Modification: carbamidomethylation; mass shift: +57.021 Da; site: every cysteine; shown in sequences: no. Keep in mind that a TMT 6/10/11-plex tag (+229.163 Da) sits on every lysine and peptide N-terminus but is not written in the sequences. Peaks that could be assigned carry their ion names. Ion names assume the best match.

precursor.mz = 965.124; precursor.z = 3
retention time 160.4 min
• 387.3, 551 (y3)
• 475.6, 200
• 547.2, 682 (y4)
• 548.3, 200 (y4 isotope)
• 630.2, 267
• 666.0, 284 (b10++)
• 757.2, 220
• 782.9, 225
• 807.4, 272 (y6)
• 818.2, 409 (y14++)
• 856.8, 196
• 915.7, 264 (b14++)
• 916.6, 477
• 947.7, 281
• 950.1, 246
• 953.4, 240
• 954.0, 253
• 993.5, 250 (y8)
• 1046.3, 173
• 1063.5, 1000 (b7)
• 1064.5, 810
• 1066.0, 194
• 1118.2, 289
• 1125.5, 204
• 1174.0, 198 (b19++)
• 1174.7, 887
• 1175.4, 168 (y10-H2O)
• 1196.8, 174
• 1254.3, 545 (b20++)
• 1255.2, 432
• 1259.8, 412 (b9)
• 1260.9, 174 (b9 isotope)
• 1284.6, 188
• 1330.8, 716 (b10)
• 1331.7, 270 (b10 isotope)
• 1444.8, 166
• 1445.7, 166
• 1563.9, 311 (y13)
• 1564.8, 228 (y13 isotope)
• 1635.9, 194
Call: ASSWECLPVAPLCEAGEFLCPDR
Confidence in the match: 0.90
Calculated mass: 2892.3448 Da; Explained intensity: 52%; Backbone bonds with an ion: 8 of 22; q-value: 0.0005; Source protein: Low-density lipoprotein receptor-related protein (PAPYR_7677, A0ABQ8UCE5); Location: 7640-7662; Precursor neutral mass: 2892.350 Da; Residues whose order the peaks leave open: A1-L7, P8-V9, P11-E14, G16-E17, F18-L19, P21-R23

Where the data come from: The biological material was derived from Paratrimastix pyriformis. Sample conditions: material: cells; tmt channels: differential centrifugation subcellular fractions (LOPIT). Protease used: trypsin. For these measurements the instrument was Orbitrap Fusion and fragmentation was done by CID. Fragment masses are of low resolution, good to about 0.5 m/z.